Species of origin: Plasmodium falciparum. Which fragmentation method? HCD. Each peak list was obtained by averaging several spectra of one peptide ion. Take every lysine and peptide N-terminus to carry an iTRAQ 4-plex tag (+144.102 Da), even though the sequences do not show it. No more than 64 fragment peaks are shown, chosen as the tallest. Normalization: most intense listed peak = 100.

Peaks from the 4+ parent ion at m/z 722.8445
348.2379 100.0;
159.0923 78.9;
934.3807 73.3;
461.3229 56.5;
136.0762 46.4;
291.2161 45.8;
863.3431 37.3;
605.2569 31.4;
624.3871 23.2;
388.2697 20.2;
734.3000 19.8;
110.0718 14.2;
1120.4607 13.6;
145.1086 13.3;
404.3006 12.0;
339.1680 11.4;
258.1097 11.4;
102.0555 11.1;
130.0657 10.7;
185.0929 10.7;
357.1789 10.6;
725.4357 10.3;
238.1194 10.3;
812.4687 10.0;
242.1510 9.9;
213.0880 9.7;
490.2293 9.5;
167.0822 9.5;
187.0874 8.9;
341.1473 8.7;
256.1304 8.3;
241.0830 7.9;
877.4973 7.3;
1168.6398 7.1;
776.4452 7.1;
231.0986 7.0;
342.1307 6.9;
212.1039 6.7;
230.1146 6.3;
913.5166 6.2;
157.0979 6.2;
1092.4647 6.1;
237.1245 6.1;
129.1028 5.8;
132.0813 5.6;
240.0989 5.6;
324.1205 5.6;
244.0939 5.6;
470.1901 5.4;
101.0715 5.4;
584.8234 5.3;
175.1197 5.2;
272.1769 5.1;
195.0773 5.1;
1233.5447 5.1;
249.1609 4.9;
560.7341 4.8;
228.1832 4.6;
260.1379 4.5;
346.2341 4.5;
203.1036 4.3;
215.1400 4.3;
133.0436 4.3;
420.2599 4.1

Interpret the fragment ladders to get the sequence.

Taking the precursor at m/z 722.8445 with its charge of 4+, we get a neutral mass of 2887.349 Da.

y series, read from the C-terminus, starting from water plus a proton (19.018):
y1 291.2161: +272.1983 = K(+144.10)
y2 348.2379: +57.0218 = G
y3 461.3229: +113.0850 = L/I
y4 624.3871: +163.0642 = Y
y5 725.4357: +101.0486 = T
y6 812.4687: +87.0330 = S
y7 913.5166: +101.0479 = T
y? 1168.6398: +255.1232 = a gap that this step does not resolve
From the end of the y ladder to the whole peptide (MH+): 1719.72 = a gap that this step does not resolve

b-ion series, N-terminus onward, starting at 1.007 (a proton):
b1 260.1379: +259.1306 = D with the terminal +144.10
b3 490.2293: +230.0914 = a gap (could be E + T, or M + V, in either order)
b4 605.2569: +115.0276 = D
b5 734.3000: +129.0431 = E
b6 863.3431: +129.0431 = E
b7 934.3807: +71.0376 = A
b8 1120.4607: +186.0800 = W
b9 1233.5447: +113.0840 = L/I

From b 1233.5447, y 1168.6398 and the neutral mass: 487.18 = a gap that this step does not resolve

Putting the steps together: D(230.0914 Da)DEEAWL(487.18 Da)(255.1232 Da)TSTYLGK. This is not a full sequence. I and L are not distinguished.

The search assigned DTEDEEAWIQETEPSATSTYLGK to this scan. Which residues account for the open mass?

230.0914 Da is TE, whose residues add up to 230.090.
487.18 Da is QETE, whose residues add up to 487.191.
255.1232 Da is PSA, whose residues add up to 255.122.
The whole peptide comes to 2887.349 Da, against 2887.349 measured.

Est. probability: 99%
Ions assigned: 348.2379: y2+ | 159.0923: immonium W | 934.3807: b7+ | 461.3229: y3+ | 136.0762: immonium Y | 291.2161: y1+ | 863.3431: b6+ | 605.2569: b4+ | 624.3871: y4+ | 734.3000: b5+ | 1120.4607: b8+ | 145.1086: cleaved tag | 258.1097: internal QE | 102.0555: immonium E | 185.0929: internal PS | 357.1789: internal PSAT | 725.4357: y5+ | 238.1194: internal PSA-H2O | 812.4687: y6+ | 242.1510: internal IQ | 213.0880: internal TE-H2O | 490.2293: b3+ | 167.0822: internal PS-H2O | 256.1304: internal PSA | 1168.6398: y10+ | 231.0986: internal TE | 230.1146: internal QE-CO | 913.5166: y7+ | 157.0979: internal PS-CO | 1092.4647: a8+ | 240.0989: internal QE-H2O | 101.0715: immonium Q | 584.8234: y10++ | 1233.5447: b9+ | 260.1379: b1+ | 203.1036: internal TE-CO